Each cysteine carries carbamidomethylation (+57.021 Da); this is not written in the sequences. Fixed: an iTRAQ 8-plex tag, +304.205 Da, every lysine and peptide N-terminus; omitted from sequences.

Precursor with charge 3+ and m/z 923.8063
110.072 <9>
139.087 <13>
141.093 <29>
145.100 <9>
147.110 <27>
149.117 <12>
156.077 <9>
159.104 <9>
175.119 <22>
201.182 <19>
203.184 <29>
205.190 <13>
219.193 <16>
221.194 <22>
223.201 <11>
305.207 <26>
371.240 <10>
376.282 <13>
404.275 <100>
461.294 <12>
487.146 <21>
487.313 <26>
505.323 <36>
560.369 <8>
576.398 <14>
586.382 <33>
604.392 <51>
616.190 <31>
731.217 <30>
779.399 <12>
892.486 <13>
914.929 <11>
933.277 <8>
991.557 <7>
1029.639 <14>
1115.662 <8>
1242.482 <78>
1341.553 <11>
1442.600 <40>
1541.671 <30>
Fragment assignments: 175.119 = y1 | 371.240 = y3 | 779.399 = b4 | 892.486 = b5 | 991.557 = b6 | 1029.639 = y6
Candidates:
1. TQMNIVEAEEMCPEKPVR: 0.90
Modified residues: only the fixed ones
Explained intensity: 9%
Backbone bonds with an ion: 6 of 17
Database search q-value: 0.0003
Measured neutral mass: 2768.397 Da
Order not shown by the fragments: T1-N4, E7-C12, P13-K15, P16-V17

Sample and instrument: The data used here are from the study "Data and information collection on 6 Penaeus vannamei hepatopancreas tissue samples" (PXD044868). Derived from Penaeus vannamei. Conditions of this sample: material: hepatopancreas; treatment: white spot syndrome virus infection; time: 12 h post infection. Protease for the digest: trypsin. The peptides were measured on Q Exactive HF.